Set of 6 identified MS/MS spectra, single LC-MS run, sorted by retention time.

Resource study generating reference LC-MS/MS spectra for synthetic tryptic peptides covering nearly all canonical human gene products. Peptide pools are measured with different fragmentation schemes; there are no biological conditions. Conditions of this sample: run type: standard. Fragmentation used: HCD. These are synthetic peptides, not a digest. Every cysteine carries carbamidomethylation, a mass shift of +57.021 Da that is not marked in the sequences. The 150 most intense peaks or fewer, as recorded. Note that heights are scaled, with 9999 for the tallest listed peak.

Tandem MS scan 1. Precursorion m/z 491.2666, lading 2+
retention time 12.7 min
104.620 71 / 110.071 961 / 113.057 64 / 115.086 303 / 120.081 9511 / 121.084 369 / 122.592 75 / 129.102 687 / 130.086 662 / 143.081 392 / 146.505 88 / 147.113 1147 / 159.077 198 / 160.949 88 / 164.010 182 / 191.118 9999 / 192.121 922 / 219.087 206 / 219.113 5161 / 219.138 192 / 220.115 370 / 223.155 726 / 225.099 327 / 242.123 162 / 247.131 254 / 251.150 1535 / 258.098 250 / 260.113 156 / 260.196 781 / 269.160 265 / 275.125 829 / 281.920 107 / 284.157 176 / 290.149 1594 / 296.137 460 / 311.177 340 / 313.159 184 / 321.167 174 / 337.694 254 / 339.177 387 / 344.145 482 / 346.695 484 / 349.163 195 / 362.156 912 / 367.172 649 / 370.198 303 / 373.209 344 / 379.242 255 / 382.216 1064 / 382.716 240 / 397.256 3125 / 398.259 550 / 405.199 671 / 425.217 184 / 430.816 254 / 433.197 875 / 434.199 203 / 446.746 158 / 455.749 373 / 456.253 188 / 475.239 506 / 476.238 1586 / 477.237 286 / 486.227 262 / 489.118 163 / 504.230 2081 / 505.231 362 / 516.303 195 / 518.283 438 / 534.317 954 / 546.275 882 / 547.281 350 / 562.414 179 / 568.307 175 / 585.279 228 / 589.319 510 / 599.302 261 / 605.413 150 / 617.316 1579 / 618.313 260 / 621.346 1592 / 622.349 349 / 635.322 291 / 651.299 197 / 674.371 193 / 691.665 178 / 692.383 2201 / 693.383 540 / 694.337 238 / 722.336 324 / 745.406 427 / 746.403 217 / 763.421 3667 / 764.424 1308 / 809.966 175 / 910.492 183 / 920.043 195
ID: AFAASHHLK [99%]
Peak identities: 147.113 (y1), 260.196 (y2), 397.256 (y3), 534.317 (y4), 621.346 (y5), 311.177 (y5^2+), 692.383 (y6), 346.695 (y6^2+), 763.421 (y7), 382.216 (y7^2+), 910.492 (y8), 455.749 (y8^2+), 219.113 (b2), 290.149 (b3), 585.279 (b6), 722.336 (b7), 129.102 (y1-18), 130.086 (y1-17), 379.242 (y3-18), 516.303 (y4-18), 674.371 (y6-18), 337.694 (y6-18^2+), 745.406 (y7-18), 373.209 (y7-18^2+), 446.746 (y8-18^2+), 191.118 (a2), 694.337 (a7), 115.086 (int. AA-28), 143.081 (int. AA), 159.077 (int. AS), 223.155 (int. HL-28), 225.099 (int. SH), 247.131 (int. HH-28), 251.150 (int. HL), 275.125 (int. HH), 296.137 (int. ASH), 344.145 (int. SHH-18), 362.156 (int. SHH), 367.172 (int. AASH), 433.197 (int. ASHH), 475.239 (int. SHHL), 110.071 (imm H), 120.081 (imm F), 121.084 (imm F 13C), 192.121 (a2 13C), 220.115 (b2 13C), 382.716 (y7^2+ 13C), 398.259 (y3 13C), 434.199 (int. ASHH 13C), 456.253 (y8^2+ 13C), 622.349 (y5 13C), 693.383 (y6 13C), 746.403 (y7-18 13C), 764.424 (y7 13C)

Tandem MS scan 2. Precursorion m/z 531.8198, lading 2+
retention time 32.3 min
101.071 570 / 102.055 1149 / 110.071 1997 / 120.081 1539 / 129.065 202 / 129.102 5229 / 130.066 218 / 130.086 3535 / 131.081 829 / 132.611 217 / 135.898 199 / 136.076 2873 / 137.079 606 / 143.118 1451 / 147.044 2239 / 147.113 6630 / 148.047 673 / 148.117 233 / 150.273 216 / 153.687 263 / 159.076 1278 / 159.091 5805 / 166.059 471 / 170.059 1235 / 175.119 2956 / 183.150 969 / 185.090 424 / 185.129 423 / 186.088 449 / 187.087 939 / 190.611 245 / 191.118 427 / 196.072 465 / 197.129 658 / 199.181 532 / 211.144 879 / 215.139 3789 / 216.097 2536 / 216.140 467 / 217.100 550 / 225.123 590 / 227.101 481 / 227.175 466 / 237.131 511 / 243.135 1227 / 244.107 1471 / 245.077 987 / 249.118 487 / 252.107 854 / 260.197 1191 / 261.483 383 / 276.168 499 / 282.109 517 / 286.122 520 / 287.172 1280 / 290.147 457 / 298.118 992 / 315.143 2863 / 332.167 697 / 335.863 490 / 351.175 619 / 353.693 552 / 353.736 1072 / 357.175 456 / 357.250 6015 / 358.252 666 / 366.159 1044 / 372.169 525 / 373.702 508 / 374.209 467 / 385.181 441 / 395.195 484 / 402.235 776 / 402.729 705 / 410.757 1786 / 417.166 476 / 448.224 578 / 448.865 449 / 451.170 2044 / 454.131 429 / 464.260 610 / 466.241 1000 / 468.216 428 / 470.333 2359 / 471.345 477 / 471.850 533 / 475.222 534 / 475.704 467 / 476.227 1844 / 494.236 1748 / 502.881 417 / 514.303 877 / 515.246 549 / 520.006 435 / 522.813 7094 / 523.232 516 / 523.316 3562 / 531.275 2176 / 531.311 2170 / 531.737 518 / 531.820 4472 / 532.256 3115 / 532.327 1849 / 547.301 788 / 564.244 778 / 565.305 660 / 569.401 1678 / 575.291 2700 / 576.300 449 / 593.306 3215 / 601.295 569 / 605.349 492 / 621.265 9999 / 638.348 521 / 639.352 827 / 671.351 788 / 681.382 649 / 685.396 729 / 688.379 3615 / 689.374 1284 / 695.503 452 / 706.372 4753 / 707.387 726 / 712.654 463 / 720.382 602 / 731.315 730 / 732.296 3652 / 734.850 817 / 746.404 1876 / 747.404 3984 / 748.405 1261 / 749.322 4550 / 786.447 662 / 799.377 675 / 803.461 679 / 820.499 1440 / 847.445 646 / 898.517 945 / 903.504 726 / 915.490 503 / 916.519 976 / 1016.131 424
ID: ELNHVLPLK [99%]
Peak identities: 147.113 (y1), 260.197 (y2), 357.250 (y3), 470.333 (y4), 569.401 (y5), 353.736 (y6^2+), 820.499 (y7), 410.757 (y7^2+), 243.135 (b2), 357.175 (b3), 494.236 (b4), 593.306 (b5), 353.693 (b6^2+), 916.519 (b8), 129.102 (y1-18), 130.086 (y1-17), 402.235 (y7-17^2+), 225.123 (b2-18), 476.227 (b4-18), 575.291 (b5-18), 688.379 (b6-18), 689.374 (b6-17), 898.517 (b8-18), 102.055 (a1), 215.139 (a2), 466.241 (a4), 565.305 (a5), 522.813 (precursor-18^2+), 531.820 (precursor^2+), 351.175 (int. NHV), 464.260 (int. LNHV), 110.071 (imm H), 148.117 (y1 13C), 216.140 (a2 13C), 358.252 (y3 13C), 523.316 (precursor-18^2+ 13C), 532.327 (precursor^2+ 13C)

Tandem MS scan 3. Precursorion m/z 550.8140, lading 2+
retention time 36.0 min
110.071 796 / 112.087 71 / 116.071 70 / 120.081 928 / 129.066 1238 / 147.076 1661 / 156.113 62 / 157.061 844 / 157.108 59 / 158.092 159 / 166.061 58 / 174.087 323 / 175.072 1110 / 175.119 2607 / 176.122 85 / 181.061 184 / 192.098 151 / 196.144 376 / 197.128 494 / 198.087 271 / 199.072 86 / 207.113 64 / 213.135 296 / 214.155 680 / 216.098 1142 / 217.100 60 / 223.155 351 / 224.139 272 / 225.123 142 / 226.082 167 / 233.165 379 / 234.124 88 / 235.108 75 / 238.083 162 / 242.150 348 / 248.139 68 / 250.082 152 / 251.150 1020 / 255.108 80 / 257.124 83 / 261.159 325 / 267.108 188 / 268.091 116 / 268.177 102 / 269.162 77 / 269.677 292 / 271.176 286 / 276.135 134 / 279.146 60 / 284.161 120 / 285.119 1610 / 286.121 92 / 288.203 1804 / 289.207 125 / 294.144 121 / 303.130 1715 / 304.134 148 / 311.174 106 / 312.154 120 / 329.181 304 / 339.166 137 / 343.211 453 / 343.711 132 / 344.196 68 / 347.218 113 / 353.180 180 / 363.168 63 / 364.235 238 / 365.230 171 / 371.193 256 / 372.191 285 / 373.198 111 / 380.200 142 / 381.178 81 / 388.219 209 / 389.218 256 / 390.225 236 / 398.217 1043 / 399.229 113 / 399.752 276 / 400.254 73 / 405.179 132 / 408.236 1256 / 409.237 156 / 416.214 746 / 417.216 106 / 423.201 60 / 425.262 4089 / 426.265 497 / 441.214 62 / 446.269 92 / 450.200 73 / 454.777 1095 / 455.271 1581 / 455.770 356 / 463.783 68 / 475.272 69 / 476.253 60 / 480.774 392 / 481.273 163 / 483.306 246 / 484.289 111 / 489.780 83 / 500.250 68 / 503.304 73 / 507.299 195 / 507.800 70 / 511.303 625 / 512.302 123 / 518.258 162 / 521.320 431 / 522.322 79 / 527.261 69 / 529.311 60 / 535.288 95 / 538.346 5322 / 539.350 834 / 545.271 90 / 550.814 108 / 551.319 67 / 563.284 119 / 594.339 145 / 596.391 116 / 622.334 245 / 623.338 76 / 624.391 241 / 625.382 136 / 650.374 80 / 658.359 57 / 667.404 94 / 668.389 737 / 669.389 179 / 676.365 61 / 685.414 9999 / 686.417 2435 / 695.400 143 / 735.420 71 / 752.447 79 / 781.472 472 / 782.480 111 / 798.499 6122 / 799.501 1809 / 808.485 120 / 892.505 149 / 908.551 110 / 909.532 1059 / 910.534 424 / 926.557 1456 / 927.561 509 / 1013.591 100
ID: SSQLFLHLR [99%]
Peak identities: 175.119 (y1), 288.203 (y2), 425.262 (y3), 538.346 (y4), 269.677 (y4^2+), 685.414 (y5), 343.211 (y5^2+), 798.499 (y6), 399.752 (y6^2+), 926.557 (y7), 463.783 (y7^2+), 1013.591 (y8), 507.299 (y8^2+), 175.072 (b2), 303.130 (b3), 416.214 (b4), 563.284 (b5), 676.365 (b6), 157.108 (y1-18), 158.092 (y1-17), 271.176 (y2-17), 408.236 (y3-17), 521.320 (y4-17), 668.389 (y5-17), 781.472 (y6-17), 909.532 (y7-17), 455.271 (y7-17^2+), 157.061 (b2-18), 285.119 (b3-18), 545.271 (b5-18), 658.359 (b6-18), 147.076 (a2), 388.219 (a4), 535.288 (a5), 550.814 (precursor^2+), 198.087 (int. SQ-18), 214.155 (int. QL-28), 216.098 (int. SQ), 223.155 (int. LH-28), 233.165 (int. LF-28), 242.150 (int. QL), 251.150 (int. LH), 261.159 (int. LF), 311.174 (int. SQL-18), 329.181 (int. SQL), 364.235 (int. LHL), 389.218 (int. QLF), 398.217 (int. FLH), 476.253 (int. SQLF), 511.303 (int. LFLH), 110.071 (imm H), 112.087 (imm R-17), 120.081 (imm F), 176.122 (y1 13C), 217.100 (int. SQ 13C), 286.121 (b3-18 13C), 289.207 (y2 13C), 304.134 (b3 13C), 343.711 (y5^2+ 13C), 400.254 (y6^2+ 13C), 409.237 (y3-17 13C), 417.216 (b4 13C), 426.265 (y3 13C), 455.770 (y7-17^2+ 13C), 507.800 (y8^2+ 13C), 512.302 (int. LFLH 13C), 522.322 (y4-17 13C), 539.350 (y4 13C), 551.319 (precursor^2+ 13C), 669.389 (y5-17 13C), 686.417 (y5 13C), 782.480 (y6-17 13C), 799.501 (y6 13C), 910.534 (y7-17 13C), 927.561 (y7 13C)

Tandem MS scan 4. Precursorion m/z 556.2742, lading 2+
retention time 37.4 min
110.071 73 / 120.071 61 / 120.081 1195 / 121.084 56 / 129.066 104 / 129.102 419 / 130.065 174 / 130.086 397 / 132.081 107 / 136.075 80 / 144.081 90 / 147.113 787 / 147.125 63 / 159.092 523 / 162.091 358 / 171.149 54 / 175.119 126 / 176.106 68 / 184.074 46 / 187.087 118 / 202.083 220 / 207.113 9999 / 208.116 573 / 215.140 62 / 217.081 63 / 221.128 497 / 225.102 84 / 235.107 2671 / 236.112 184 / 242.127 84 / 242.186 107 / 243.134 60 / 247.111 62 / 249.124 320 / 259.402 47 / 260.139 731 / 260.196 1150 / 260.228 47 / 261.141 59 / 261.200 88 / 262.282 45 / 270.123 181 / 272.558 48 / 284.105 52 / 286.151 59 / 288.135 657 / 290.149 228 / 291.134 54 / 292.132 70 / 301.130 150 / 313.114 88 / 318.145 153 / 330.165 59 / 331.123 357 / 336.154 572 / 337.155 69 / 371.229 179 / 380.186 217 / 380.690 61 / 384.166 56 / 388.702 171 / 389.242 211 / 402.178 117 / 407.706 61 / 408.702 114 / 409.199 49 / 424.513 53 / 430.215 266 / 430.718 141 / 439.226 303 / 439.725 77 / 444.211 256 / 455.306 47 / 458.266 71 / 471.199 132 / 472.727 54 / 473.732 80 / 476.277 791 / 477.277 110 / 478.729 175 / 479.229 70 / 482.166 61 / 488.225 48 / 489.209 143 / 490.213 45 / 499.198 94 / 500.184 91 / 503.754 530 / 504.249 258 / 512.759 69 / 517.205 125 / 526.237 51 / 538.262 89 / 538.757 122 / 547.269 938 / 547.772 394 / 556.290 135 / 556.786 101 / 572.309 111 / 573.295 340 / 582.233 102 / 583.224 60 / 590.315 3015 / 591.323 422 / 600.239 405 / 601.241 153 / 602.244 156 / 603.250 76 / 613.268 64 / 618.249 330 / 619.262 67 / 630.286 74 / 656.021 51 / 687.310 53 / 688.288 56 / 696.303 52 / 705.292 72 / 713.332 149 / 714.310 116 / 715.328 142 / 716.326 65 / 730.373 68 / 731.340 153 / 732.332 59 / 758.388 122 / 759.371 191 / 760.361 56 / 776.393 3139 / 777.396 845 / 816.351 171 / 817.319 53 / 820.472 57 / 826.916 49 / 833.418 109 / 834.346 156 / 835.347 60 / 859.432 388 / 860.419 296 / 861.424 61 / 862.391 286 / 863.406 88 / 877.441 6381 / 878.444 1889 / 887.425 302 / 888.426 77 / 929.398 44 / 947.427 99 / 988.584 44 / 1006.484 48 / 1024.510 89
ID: SFTWNSELK [99%]
Peak identities: 147.113 (y1), 260.196 (y2), 389.242 (y3), 476.277 (y4), 590.315 (y5), 776.393 (y6), 388.702 (y6^2+), 877.441 (y7), 439.226 (y7^2+), 1024.510 (y8), 512.759 (y8^2+), 235.107 (b2), 336.154 (b3), 129.102 (y1-18), 130.086 (y1-17), 242.186 (y2-18), 371.229 (y3-18), 458.266 (y4-18), 572.309 (y5-18), 573.295 (y5-17), 758.388 (y6-18), 759.371 (y6-17), 380.186 (y6-17^2+), 859.432 (y7-18), 860.419 (y7-17), 430.215 (y7-18^2+), 503.754 (y8-18^2+), 504.249 (y8-17^2+), 318.145 (b3-18), 705.292 (b6-18), 834.346 (b7-18), 947.427 (b8-18), 207.113 (a2), 547.269 (precursor-18^2+), 202.083 (int. NS), 215.140 (int. EL-28), 217.081 (int. SE), 221.128 (int. FT-28), 243.134 (int. EL), 249.124 (int. FT), 260.139 (int. TW-28), 270.123 (int. TW-18), 288.135 (int. TW), 301.130 (int. WN), 313.114 (int. NSE-18), 330.165 (int. SEL), 331.123 (int. NSE), 384.166 (int. TWN-18), 402.178 (int. TWN), 444.211 (int. NSEL), 489.209 (int. TWNS), 517.205 (int. WNSE), 120.081 (imm F), 159.092 (imm W), 121.084 (imm F 13C), 208.116 (a2 13C), 236.112 (b2 13C), 261.141 (int. TW-28 13C), 261.200 (y2 13C), 337.155 (b3 13C), 380.690 (y6-17^2+ 13C), 430.718 (y7-18^2+ 13C), 439.725 (y7^2+ 13C), 477.277 (y4 13C), 490.213 (int. TWNS 13C), 547.772 (precursor-18^2+ 13C), 591.323 (y5 13C), 777.396 (y6 13C), 835.347 (b7-18 13C), 861.424 (y7-17 13C), 878.444 (y7 13C)

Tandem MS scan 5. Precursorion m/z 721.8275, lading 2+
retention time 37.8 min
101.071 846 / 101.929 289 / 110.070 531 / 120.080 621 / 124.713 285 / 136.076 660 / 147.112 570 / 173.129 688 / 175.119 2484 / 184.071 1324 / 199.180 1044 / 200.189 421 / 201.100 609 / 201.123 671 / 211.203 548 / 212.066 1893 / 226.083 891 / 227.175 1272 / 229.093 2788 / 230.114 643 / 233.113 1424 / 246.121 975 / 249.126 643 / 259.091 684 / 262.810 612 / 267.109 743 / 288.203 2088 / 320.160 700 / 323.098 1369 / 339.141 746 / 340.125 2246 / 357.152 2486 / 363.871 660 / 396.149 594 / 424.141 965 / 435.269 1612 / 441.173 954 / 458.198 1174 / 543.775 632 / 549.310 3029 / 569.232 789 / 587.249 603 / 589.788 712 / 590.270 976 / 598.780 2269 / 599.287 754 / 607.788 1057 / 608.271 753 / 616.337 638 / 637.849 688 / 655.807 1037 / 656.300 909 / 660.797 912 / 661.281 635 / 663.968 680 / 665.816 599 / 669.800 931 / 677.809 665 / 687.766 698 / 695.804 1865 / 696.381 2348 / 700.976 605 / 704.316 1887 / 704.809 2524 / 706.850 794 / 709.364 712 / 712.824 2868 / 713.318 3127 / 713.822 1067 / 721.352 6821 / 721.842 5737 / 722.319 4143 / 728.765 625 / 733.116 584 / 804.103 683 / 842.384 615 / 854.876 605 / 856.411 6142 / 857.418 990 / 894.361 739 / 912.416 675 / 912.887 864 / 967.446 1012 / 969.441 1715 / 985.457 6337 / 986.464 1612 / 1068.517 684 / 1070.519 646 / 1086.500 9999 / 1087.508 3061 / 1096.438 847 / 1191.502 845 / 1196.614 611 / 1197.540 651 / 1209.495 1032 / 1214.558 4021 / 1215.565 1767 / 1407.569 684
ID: NNQTECFNFIR [99%]
Peak identities: 175.119 (y1), 288.203 (y2), 435.269 (y3), 549.310 (y4), 696.381 (y5), 856.411 (y6), 985.457 (y7), 1086.500 (y8), 1214.558 (y9), 607.788 (y9^2+), 229.093 (b2), 357.152 (b3), 458.198 (b4), 587.249 (b5), 967.446 (y7-18), 1197.540 (y9-17), 598.780 (y9-18^2+), 655.807 (y10-18^2+), 656.300 (y10-17^2+), 212.066 (b2-17), 339.141 (b3-18), 340.125 (b3-17), 441.173 (b4-17), 569.232 (b5-18), 201.100 (a2), 712.824 (precursor-18^2+), 713.318 (precursor-17^2+), 230.114 (int. QT), 101.071 (imm Q), 120.080 (imm F), 599.287 (y9-18^2+ 13C), 713.822 (precursor-17^2+ 13C), 857.418 (y6 13C), 986.464 (y7 13C), 1087.508 (y8 13C), 1215.565 (y9 13C)

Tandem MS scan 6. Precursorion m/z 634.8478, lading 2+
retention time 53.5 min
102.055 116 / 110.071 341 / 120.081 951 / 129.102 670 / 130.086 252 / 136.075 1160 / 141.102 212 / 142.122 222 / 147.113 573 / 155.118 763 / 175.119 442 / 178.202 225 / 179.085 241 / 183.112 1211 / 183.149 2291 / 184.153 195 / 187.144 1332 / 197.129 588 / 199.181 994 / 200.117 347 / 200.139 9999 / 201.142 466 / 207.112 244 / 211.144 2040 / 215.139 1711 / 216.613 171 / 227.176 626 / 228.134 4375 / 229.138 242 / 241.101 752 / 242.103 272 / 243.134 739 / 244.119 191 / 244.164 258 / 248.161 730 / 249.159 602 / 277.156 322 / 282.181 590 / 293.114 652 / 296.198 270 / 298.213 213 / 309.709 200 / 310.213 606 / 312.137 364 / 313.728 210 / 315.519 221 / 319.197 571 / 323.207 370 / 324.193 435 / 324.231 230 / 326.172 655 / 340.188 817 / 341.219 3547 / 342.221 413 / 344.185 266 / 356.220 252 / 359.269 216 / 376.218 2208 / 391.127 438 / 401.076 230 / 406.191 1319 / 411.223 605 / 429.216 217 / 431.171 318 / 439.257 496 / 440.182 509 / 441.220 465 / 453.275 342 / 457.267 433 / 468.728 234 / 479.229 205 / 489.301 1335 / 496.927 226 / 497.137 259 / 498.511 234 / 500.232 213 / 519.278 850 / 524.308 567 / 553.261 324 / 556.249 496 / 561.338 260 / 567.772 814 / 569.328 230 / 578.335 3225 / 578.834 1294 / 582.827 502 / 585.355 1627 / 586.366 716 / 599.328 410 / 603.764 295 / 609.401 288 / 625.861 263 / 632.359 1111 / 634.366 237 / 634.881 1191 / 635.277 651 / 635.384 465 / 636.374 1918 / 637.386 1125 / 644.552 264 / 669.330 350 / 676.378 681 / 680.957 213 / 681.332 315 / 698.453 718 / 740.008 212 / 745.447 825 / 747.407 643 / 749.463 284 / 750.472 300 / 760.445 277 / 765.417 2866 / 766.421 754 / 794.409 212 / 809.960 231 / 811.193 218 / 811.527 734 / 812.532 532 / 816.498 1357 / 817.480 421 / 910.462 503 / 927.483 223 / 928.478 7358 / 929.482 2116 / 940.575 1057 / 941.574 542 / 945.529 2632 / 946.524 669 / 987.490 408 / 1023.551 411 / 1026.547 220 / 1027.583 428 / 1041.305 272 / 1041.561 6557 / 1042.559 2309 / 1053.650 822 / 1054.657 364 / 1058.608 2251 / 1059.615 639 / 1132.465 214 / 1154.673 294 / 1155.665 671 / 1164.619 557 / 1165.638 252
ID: NLLYEFLGATK [99%]
Peak identities: 147.113 (y1), 248.161 (y2), 319.197 (y3), 376.218 (y4), 489.301 (y5), 765.417 (y7), 928.478 (y8), 1041.561 (y9), 228.134 (b2), 341.219 (b3), 129.102 (y1-18), 130.086 (y1-17), 747.407 (y7-18), 910.462 (y8-18), 1023.551 (y9-18), 323.207 (b3-18), 324.193 (b3-17), 200.139 (a2), 199.181 (int. LL-28), 227.176 (int. LL), 249.159 (int. LY-28), 277.156 (int. LY), 293.114 (int. YE), 440.182 (int. YEF), 519.278 (int. LLYE), 553.261 (int. LYEF), 102.055 (imm E), 120.081 (imm F), 136.075 (imm Y), 201.142 (a2 13C), 229.138 (b2 13C), 342.221 (b3 13C), 766.421 (y7 13C), 929.482 (y8 13C), 1042.559 (y9 13C)